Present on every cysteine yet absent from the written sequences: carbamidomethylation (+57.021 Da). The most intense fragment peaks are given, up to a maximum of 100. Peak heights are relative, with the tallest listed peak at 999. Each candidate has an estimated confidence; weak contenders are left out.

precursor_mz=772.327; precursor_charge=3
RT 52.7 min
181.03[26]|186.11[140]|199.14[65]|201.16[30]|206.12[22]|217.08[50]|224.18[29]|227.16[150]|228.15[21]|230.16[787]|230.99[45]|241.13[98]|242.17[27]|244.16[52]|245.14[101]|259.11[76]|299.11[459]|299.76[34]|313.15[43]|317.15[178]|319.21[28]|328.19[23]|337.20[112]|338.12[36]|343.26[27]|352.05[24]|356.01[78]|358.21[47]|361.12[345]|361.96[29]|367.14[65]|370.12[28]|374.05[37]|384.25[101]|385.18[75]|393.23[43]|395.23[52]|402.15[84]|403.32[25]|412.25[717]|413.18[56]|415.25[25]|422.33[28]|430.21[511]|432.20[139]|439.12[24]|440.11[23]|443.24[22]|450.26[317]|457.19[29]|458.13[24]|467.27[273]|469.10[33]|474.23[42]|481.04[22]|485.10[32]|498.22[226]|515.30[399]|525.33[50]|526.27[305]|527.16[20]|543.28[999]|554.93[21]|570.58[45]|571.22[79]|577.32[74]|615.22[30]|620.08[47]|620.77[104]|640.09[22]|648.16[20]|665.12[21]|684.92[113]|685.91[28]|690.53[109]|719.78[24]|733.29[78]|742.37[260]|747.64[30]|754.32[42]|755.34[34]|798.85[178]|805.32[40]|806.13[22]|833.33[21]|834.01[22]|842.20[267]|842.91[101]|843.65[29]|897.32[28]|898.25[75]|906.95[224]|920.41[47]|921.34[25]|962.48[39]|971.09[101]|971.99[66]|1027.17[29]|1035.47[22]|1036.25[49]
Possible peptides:
1) EDEEESLN(deam)EVGYDDIGGCRK | highly likely
Molecular formula: C93H143N25O42S
Theoretical neutral mass: 2313.9543 Da
Source protein: Transitional endoplasmic reticulum ATPase (Vcp, Q01853)
Organism: Mus musculus
Measured neutral mass: 2313.959 Da
Order not shown by the fragments: E1-D2, V10-Y12, G16-K20
Peak assignments:
217.08	a2
227.16	b2-H2O
245.14	b2
374.05	b3
577.32	y5
620.77	y11²⁺
684.92	y12²⁺
690.53	y6
742.37	y13²⁺
798.85	y14²⁺
805.32	y7
806.13	y7+i
842.20	y15²⁺
906.95	y16²⁺
920.41	y8
921.34	y8+i

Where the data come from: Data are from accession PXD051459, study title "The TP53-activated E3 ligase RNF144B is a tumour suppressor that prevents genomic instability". Derived from Mus musculus. The study asks which proteins the TP53 target E3 ubiquitin ligase RNF144B controls during suppression of transformation. Oncogene-expressing (E1A and HRas G12V) mouse embryonic fibroblasts carrying a control shRNA against Renilla luciferase or an shRNA against Rnf144b were compared by label-free steady-state proteomics in three biological replicates each. Protease: trypsin. For these measurements the instrument was Orbitrap Eclipse and fragmentation was done by HCD. Expect fragment mass errors of up to 0.5 m/z.